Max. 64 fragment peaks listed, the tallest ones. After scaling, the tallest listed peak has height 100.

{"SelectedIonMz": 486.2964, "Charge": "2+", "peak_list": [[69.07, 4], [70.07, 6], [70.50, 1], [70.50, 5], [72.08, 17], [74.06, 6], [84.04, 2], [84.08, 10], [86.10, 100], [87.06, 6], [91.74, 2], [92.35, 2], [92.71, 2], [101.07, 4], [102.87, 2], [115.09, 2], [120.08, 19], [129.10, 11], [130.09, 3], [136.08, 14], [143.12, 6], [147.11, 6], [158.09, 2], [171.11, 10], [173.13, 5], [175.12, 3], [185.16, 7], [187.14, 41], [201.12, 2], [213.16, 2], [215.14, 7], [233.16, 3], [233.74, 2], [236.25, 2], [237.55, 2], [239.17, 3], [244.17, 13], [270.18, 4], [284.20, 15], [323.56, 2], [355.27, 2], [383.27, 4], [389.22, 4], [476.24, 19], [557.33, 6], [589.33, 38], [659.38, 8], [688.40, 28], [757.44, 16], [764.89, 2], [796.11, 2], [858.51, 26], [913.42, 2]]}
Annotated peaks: 72.08 = immonium V, 84.08 = immonium K-NH3, 86.10 = immonium L/I, 129.10 = y(1)-H2O, 130.09 = y(1)-NH3, 143.12 = a(2), 147.11 = y(1), 171.11 = b(2), 185.16 = int(LV-CO), 201.12 = y(2)-NH3, 213.16 = int(LV), 270.18 = int(GLV), 284.20 = b(3), 355.27 = a(4), 383.27 = b(4), 389.22 = y(5), 476.24 = y(6), 589.33 = y(7), 688.40 = y(8), 858.51 = y(10)
Best hit: IGLVLSGGGAK
Match probability: 99%
Other candidates: none in contention
Mods: none; Monoisotopic mass: 970.5811 Da; Error: -3.0 ppm; Backbone bonds with an ion: 7 of 10; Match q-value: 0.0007; Residues the ladder does not order: G7-A10

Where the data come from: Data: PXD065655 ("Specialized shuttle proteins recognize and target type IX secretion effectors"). Species of origin: Flavobacterium johnsoniae. The digestion used trypsin. For these measurements the instrument was Q Exactive Plus. The peak lists were processed by MaxQuant, which moves fragments of known charge to their 1+ m/z.